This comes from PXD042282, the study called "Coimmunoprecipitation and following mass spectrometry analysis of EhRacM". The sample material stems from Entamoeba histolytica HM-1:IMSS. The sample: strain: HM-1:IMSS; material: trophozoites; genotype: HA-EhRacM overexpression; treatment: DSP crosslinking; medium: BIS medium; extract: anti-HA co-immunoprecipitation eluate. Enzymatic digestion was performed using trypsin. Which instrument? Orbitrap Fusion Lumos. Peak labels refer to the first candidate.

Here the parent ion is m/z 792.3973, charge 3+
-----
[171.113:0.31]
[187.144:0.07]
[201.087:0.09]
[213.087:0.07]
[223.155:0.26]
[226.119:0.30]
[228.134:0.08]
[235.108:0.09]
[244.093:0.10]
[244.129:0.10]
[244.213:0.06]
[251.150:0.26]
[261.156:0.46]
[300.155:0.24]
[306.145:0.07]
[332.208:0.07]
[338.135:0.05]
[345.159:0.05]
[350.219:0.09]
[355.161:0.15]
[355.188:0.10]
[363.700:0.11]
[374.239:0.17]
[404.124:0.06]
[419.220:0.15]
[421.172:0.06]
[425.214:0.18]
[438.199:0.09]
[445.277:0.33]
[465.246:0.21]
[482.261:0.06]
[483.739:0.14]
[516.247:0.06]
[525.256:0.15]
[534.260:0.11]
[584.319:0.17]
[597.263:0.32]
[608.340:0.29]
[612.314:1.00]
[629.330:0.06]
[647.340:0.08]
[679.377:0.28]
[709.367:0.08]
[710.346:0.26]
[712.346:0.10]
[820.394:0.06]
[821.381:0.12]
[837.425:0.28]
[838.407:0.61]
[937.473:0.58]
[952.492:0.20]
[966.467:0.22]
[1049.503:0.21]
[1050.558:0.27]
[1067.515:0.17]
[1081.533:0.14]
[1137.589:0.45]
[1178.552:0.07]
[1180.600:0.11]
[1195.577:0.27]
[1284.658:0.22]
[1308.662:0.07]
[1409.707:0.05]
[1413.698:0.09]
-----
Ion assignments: 261.16 is y_2; 374.24 is y_3; 445.28 is y_4; 608.34 is y_5; 679.38 is y_6; 952.49 is y_8; 1081.53 is y_9; 1195.58 is y_10; 1308.66 is y_11; 1409.71 is y_12; 251.15 is b_2; 350.22 is b_3; 465.25 is b_4; 612.31 is b_5; 709.37 is b_6; 355.19 is b_6++; 837.43 is b_7; 419.22 is b_7++; 966.47 is b_8; 483.74 is b_8++; 1067.52 is b_9; 534.26 is b_9++; 1180.60 is b_10; 712.35 is b_12++; 244.13 is y_2-NH3; 1178.55 is y_10-NH3; 332.21 is b_3-H2O; 820.39 is b_7-NH3; 1049.50 is b_9-H2O; 525.26 is b_9-H2O++; 223.16 is a_2; 584.32 is a_5; 226.12 is int(PQ); 228.13 is int(LN); 235.11 is int(AY); 244.09 is int(NE); 306.15 is int(AYA); 345.16 is int(C[+57.0215]LA); 355.16 is int(PQE); 404.12 is int(NEC[+57.0215])
First choice: HIVDFPQETLNEC[+57.0215]LAYAINK
P(correct): 99%
Lower-ranked matches: none
Mods: carbamidomethylation on C13
Error: +3.1 ppm
Explained intensity: 62%
Backbone bonds with an ion: 16 of 19
Stretches of unproven order: H1-I2, C13-L14, N19-K20
Probably co-isolated: VAEFSLVQLGDYSR/2 at m/z 792.41, with 171.11 is b_2; 300.16 is b_3; 425.21 is y_3; 597.26 is y_5; 647.34 is b_6; 710.35 is y_6; 838.41 is y_7; 937.47 is y_8; 1050.56 is y_9; 1137.59 is y_10; 1284.66 is y_11; 1413.70 is y_12